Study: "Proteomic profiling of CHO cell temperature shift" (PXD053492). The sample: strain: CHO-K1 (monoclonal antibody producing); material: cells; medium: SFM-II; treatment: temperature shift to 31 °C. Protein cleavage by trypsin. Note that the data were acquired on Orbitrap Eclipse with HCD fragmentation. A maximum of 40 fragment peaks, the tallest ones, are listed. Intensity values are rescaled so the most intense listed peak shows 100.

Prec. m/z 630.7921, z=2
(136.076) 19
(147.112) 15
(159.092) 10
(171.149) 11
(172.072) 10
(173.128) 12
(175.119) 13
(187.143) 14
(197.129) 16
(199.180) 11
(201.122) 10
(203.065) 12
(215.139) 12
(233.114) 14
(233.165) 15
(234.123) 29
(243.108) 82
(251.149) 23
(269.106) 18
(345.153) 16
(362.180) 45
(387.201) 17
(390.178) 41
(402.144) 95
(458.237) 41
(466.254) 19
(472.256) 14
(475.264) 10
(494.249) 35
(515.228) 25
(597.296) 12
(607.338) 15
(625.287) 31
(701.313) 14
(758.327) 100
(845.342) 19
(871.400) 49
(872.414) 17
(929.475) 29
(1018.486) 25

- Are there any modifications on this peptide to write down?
  No, none to report.

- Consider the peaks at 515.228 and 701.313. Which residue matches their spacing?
  Here the gap is 186.085, a match for tryptophan (W) with its residue mass of 186.079.

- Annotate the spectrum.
  - 402.14: y3 +HMD
- 515.23: y4 +L
- 701.31: y5 +W
- 758.33: y6 +G
- 871.40: y7 +I
- 1018.49: y8 +F
- 243.11: b3 +AGN
- 390.18: b4 +F
- 362.18: a4
- 172.07: int. GN
- 251.15: int. LH
- 269.11: int. HM
- 494.25: int. GWLH
- 159.09: imm(W)

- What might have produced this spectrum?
  AGNFIGWLHMD
ID confidence: high

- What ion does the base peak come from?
  It is y6 at m/z 758.327: the last 6 residues (GWLHMD), charge 1+.

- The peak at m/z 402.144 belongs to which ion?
  The signal at m/z 402.144 corresponds to y3, namely the last 3 residues (HMD), charge 1+.

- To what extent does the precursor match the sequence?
  The mass error is -4.8 ppm, as the calculated m/z is 630.7951.

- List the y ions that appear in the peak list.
  y3, y4, y5, y6, y7 and y8.